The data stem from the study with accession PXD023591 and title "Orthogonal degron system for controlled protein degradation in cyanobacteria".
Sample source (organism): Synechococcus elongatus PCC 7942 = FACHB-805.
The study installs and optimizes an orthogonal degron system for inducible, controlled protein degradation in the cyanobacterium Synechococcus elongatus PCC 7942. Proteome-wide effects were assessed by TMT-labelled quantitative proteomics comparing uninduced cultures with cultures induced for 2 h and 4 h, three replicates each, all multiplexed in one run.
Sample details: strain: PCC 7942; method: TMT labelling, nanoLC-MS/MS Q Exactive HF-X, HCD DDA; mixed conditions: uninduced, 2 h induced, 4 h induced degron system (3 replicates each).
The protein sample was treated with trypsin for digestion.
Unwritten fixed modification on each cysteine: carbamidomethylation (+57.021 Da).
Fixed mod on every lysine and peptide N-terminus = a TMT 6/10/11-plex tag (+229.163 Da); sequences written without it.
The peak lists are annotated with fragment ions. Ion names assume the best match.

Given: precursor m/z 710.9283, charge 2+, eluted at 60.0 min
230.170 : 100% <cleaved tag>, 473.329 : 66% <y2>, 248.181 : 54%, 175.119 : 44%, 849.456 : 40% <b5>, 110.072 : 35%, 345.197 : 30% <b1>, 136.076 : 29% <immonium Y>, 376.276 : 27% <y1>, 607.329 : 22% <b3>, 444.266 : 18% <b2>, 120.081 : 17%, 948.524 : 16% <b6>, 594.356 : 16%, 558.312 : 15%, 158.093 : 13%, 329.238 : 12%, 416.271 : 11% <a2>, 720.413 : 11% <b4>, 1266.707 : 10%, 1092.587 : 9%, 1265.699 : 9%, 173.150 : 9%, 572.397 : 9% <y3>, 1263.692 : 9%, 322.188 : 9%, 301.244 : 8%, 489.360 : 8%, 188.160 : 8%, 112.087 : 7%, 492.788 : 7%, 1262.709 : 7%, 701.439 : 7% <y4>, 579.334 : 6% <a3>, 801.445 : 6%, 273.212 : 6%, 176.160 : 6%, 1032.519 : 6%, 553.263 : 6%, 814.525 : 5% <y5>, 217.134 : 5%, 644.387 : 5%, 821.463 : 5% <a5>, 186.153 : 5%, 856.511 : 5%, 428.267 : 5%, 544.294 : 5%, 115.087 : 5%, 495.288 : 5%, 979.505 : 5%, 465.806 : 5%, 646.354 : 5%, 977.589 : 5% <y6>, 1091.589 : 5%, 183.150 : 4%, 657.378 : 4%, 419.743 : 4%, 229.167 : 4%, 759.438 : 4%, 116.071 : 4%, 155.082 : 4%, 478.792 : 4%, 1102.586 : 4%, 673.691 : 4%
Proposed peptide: DVYLEVPK - 99%
PTMs: only the fixed ones
Calculated monoisotopic mass: 1419.8379 Da
Precursor mass error: +2.9 ppm
Explained intensity: 48%
Bonds covered: 7 of 7
Protein's organism: Synechococcus elongatus
Precursor neutral mass: 1419.842 Da
Order not fixed by the main ion series: none